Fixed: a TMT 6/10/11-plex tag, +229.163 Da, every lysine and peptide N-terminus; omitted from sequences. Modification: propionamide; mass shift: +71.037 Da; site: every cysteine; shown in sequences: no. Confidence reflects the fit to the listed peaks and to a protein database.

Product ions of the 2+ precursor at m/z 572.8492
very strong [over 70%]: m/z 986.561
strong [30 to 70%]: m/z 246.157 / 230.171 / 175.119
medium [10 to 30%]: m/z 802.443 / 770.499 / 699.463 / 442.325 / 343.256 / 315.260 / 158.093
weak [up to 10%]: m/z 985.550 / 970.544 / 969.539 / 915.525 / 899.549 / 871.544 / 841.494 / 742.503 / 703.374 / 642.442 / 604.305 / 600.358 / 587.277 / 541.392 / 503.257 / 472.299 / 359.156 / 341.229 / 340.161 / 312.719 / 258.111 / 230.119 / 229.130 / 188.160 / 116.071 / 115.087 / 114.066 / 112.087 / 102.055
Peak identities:
  175.12 y1
  246.16 y2
  503.26 y5
  604.31 y6
  703.37 y7
  802.44 y8
  343.26 b1
  442.33 b2
  541.39 b3
  642.44 b4
  699.46 b5
  770.50 b6
  899.55 b7
  158.09 y1-NH3
  229.13 y2-NH3
  587.28 y6-NH3
  315.26 a1
  742.50 a6
  871.54 a7
  258.11 int GAE
  359.16 int TGAE
  102.06 imm. E
  112.09 imm. R-NH3
  230.17 tag ion
Candidate sequences: {"LVVTGAEAR": "99%"}
Modified residues: only the fixed ones
Calculated monoisotopic mass: 1143.6815 Da
Mass error: +2.1 ppm
Cleavages seen: 8 of 8
Source protein: STE20-like serine/threonine-protein kinase (Slk, O54988)
Taxon: Mus musculus
Neutral mass: 1143.684 Da
Residues whose order the peaks leave open: none

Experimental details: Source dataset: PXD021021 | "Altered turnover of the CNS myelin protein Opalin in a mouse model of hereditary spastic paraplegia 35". Derived from Mus musculus. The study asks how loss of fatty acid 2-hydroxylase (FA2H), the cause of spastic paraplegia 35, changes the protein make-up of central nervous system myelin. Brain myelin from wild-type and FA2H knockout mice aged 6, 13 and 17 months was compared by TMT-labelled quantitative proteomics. Sample conditions: material: brain myelin; mixed conditions: wild type and FA2H knockout at 6, 13 and 17 months. The enzyme used for digestion was trypsin. Instrument: LTQ Orbitrap Velos. Fragment peaks have been charge-reduced to 1+ wherever their charge could be determined.